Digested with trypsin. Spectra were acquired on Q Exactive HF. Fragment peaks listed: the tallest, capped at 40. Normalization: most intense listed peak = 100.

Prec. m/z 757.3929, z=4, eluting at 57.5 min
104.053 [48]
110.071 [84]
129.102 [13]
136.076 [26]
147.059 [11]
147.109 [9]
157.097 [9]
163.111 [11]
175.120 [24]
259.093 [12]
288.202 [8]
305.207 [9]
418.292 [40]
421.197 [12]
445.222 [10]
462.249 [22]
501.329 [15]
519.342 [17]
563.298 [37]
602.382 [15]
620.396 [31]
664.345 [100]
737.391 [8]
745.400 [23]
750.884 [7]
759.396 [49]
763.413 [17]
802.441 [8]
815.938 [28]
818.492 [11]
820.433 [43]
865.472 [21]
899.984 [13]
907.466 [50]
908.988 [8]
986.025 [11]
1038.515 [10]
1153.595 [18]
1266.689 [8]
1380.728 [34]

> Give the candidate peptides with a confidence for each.
  [iTRAQ8plex]-LTTPTYGDLNHLVSATMSGVTTC[Propionamide]LR: very likely

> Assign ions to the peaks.
175.120: y1
288.202: y2
462.249: y3
563.298: y4
664.345: y5
763.413: y6
820.433: y7
907.466: y8
1038.515: y9
418.292: b1
519.342: b2
620.396: b3
818.492: b5
1153.595: b8
1266.689: b9
1380.728: b10
759.396: b11++
815.938: b12++
865.472: b13++
908.988: b14++
445.222: y3-NH3
745.400: y6-H2O
501.329: b2-H2O
602.382: b3-H2O
750.884: b11-NH3++
899.984: b14-H2O++
986.025: b16-H2O++
129.102: int(GV-CO)
157.097: int(GV)
104.053: imm M
110.071: imm H
136.076: imm Y

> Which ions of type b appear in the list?
b1, b2, b3, b5, b8, b9, b10, b11, b12, b13 and b14.